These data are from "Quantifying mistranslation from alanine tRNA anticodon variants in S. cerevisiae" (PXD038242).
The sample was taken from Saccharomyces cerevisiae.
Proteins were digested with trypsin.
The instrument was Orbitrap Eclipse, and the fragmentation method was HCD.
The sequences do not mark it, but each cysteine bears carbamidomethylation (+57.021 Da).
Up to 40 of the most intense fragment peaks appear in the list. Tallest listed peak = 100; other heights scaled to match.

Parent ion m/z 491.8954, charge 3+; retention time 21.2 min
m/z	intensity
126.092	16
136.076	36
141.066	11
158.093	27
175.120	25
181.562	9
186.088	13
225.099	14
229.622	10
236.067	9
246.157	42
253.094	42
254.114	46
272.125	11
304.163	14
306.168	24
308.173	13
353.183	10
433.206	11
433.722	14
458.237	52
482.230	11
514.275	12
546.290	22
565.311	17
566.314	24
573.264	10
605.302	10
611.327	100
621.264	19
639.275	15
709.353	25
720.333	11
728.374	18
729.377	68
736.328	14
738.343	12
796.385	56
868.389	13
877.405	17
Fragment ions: imm(K(ac)-NH3) at 126.092, imm(Y) at 136.076, y1-NH3 at 158.093, y1 at 175.120, y4^2 at 229.622, y2 at 246.157, b2 at 308.173, y4 at 458.237, y5 at 573.264, b5-H2O at 621.264, b5 at 639.275, b6-H2O at 720.333, y6 at 736.328, b6 at 738.343
Best match: HK[+42.0106]DESVYDPDAR [95%]
Modified residues: acetylation on K2 | Chemical formula: C62H92N18O24 | Share of listed intensity explained: 33% | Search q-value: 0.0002 | Protein's organism: Saccharomyces cerevisiae | Neutral mass: 1472.664 Da
Probable second peptide in the scan: NASYLEER (2+, m/z 491.24): b2 at 186.088, y2 at 304.163, y3 at 433.206, y4 at 546.290, y5 at 709.353, y6 at 796.385